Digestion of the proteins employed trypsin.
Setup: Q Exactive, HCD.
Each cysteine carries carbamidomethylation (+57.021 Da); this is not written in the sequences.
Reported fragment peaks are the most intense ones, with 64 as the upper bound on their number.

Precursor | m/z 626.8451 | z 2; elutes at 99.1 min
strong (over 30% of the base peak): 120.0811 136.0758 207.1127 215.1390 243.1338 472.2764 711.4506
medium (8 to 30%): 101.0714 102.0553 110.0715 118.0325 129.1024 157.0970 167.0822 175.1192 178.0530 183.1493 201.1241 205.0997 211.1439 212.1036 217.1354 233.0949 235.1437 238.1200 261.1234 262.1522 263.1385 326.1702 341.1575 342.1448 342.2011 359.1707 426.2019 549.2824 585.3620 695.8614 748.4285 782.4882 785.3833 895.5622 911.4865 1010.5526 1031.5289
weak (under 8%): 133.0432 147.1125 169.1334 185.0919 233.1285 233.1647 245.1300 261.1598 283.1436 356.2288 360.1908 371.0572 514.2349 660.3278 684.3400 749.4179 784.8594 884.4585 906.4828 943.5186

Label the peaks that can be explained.
147.1125	y1 +K
472.2764	y4 +PLD
585.3620	y5 +L
748.4285	y6 +Y
911.4865	y7 +Y
1010.5526	y8 +V
243.1338	b2 +IE
342.2011	b3 +V
129.1024	y1-18
215.1390	a2
326.1702	internal-PLD
426.2019	internal-VYY
102.0553	imm. E
136.0758	imm. Y

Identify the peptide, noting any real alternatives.
1) IEVYYLPLDK (confidence 99%)

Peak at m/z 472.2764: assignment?
For m/z 472.2764, the assignment is y4: the last 4 residues (PLDK), charge 1+.

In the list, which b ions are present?
b2 and b3.

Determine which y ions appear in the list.
y1, y4, y5, y6, y7 and y8.